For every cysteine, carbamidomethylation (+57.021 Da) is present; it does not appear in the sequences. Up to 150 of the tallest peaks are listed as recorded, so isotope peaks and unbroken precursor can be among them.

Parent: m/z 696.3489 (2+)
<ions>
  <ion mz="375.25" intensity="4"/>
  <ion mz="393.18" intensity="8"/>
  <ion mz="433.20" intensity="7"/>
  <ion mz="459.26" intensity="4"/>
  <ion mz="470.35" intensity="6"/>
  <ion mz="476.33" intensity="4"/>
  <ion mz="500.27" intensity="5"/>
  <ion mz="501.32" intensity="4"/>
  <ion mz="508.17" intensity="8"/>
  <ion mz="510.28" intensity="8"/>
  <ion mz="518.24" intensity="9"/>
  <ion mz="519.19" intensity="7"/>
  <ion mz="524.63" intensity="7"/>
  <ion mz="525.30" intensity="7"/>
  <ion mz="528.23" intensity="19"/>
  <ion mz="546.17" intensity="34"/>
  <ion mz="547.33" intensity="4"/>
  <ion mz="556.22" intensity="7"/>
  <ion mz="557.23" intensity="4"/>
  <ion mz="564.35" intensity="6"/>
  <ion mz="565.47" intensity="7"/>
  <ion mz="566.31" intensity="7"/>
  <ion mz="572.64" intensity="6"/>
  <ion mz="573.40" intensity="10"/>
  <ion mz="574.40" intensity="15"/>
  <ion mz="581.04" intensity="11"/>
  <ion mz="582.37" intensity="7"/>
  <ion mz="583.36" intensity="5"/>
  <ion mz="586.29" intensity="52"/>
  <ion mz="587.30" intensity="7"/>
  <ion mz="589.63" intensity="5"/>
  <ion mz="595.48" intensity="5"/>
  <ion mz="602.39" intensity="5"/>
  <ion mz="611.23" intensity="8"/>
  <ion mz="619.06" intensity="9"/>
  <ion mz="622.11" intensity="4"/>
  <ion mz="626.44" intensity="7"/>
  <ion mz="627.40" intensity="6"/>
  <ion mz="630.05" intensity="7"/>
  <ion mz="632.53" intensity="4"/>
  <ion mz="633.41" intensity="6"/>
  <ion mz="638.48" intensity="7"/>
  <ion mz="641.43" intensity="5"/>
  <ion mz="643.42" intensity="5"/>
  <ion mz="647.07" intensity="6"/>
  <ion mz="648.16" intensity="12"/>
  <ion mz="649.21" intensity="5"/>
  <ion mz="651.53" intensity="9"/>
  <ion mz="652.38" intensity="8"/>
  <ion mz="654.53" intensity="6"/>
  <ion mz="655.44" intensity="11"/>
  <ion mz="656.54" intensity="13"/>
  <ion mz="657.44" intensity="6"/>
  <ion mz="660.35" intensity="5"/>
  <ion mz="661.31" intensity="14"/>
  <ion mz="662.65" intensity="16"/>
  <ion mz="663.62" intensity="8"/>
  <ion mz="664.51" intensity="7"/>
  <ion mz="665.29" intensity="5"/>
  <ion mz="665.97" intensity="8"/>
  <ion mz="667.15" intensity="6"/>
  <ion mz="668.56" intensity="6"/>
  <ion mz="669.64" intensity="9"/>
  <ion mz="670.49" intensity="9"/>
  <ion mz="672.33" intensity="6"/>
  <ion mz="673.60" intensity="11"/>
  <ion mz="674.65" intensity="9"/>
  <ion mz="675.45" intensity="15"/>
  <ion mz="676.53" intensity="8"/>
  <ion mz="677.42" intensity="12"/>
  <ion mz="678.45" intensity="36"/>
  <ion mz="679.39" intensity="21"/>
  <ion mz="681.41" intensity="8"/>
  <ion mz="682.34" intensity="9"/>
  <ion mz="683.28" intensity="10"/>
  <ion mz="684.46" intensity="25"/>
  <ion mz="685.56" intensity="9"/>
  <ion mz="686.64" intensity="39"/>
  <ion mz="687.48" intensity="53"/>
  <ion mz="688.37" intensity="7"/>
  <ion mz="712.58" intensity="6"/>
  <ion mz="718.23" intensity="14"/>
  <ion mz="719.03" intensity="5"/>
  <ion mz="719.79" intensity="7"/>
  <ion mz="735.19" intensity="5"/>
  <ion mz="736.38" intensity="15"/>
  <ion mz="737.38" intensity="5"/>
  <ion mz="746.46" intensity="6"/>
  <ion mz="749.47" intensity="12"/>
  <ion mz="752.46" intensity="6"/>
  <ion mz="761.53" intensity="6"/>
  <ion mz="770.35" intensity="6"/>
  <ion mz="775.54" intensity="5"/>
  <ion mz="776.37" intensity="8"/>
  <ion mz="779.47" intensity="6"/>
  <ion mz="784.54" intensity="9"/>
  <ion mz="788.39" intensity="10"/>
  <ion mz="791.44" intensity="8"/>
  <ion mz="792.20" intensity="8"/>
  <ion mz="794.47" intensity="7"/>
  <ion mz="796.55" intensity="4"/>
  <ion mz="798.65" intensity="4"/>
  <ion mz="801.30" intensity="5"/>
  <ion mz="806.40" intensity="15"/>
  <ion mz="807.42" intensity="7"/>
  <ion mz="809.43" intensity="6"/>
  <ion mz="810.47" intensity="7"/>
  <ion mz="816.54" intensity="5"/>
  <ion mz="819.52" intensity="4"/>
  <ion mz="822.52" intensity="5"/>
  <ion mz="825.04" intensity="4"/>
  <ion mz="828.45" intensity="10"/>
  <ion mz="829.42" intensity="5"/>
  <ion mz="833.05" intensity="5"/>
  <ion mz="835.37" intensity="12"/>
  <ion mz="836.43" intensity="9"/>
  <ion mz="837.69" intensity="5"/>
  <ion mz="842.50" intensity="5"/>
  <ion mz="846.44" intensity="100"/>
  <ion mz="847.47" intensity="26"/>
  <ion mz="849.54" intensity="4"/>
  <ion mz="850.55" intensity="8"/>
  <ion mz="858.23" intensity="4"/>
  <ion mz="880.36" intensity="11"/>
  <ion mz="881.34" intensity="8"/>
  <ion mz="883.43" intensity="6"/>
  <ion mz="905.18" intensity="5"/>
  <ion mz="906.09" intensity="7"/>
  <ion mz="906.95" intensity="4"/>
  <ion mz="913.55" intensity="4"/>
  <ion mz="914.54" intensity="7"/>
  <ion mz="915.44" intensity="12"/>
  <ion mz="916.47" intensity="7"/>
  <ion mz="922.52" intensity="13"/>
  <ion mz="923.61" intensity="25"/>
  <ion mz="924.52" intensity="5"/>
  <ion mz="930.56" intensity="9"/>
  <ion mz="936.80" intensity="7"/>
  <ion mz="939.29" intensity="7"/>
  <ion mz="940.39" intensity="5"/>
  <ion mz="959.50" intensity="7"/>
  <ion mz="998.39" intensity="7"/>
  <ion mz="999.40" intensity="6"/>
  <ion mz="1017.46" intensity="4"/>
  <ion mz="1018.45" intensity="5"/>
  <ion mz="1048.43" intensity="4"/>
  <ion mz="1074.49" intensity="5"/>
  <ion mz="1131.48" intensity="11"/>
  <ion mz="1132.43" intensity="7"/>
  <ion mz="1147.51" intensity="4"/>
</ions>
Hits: {"TSEDIPSSVTDLK": "almost certain, 99%"}
Chemical formula: C58H98N14O25
Error: +0.4 ppm
Bond coverage: 5 of 12
Taxon: Magallana gigas
Precursor neutral mass: 1390.683 Da
Fragment assignments: 433.20 (b(4)), 476.33 (y(4)), 518.24 (a(5)), 528.23 (b(5)-H2O), 546.17 (b(5)), 547.33 (b(5) isotope), 687.48 (prec-H2O++), 749.47 (y(7)), 828.45 (y(8)-H2O), 846.44 (y(8)), 847.47 (y(8) isotope), 1017.46 (b(10))

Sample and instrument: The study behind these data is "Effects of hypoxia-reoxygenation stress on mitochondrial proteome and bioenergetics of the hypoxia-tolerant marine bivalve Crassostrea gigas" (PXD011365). The sample was prepared from Magallana gigas. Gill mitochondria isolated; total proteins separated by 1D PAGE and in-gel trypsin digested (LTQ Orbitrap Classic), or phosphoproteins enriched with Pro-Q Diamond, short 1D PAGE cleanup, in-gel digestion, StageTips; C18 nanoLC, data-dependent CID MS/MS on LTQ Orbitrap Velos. Experimental condition: material: gill mitochondria; extract: phosphoprotein-enriched mitochondrial proteins. Cleaved with trypsin. Fragment m/z values are accurate only to about 0.5.